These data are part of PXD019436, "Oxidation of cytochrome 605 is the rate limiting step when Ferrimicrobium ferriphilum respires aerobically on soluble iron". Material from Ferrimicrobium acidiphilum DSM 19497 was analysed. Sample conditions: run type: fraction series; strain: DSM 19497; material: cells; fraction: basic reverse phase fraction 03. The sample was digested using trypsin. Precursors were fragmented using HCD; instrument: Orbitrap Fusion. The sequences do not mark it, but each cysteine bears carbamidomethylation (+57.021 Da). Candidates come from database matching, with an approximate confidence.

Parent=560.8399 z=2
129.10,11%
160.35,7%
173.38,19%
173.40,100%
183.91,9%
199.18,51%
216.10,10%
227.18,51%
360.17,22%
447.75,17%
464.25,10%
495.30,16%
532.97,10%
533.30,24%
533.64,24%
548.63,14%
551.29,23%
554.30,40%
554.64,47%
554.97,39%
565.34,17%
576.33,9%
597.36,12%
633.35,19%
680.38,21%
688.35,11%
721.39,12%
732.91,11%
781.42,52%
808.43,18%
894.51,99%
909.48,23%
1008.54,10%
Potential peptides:
1) ILLTDAPHIK (good)
Chemical formula: C52H89N13O14 | Backbone bonds with an ion: 4 of 9 | Species: Ferrimicrobium acidiphilum | Precursor neutral mass: 1119.665 Da | Peptide ends: one end was not made by the enzyme
Assigned peaks: 565.34 y5+, 680.38 y6+, 781.42 y7+, 894.51 y8+, 447.75 y8++, 227.18 b2+, 129.10 y1-H2O+, 495.30 y9-H2O++, 199.18 a2+